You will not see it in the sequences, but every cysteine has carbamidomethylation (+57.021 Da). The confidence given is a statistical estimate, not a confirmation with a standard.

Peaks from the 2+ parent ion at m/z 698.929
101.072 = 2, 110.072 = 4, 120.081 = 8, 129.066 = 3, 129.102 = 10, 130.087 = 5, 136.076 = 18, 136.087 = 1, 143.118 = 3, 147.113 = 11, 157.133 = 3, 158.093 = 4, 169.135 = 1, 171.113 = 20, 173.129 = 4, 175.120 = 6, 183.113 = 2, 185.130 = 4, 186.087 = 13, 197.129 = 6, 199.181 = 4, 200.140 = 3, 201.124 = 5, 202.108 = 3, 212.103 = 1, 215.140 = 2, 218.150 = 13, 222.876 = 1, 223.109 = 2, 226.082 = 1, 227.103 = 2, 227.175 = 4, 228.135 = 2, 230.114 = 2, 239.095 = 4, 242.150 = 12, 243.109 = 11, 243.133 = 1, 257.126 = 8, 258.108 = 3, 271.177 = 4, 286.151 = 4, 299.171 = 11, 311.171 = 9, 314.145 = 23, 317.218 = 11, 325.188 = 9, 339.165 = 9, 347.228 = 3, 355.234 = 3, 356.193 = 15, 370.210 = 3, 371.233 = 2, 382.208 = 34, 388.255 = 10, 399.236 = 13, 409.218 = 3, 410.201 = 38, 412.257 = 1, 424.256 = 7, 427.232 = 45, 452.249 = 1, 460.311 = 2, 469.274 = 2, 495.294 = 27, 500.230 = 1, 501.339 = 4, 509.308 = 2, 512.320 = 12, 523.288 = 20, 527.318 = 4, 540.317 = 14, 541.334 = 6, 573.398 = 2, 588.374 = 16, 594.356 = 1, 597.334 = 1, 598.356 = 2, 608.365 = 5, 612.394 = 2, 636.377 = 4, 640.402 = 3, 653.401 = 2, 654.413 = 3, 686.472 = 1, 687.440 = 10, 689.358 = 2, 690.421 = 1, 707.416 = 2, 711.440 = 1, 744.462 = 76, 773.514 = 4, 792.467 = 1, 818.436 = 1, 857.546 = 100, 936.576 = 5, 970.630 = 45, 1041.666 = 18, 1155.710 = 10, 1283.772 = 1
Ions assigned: nothing assigned
Proposed peptide: unidentified
Observed mass: 1395.843 Da

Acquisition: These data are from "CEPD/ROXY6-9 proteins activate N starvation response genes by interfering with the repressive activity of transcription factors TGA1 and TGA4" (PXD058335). The sample was obtained from Arabidopsis thaliana. The sample: strain: Col-0; material: root; treatment: biotin 150 µM, 1 h; extract: streptavidin pull-down of biotinylated proteins. Digestion protease: trypsin. The mass spectrometer was Q Exactive HF. The peak lists were processed by MaxQuant, which moves fragments of known charge to their 1+ m/z.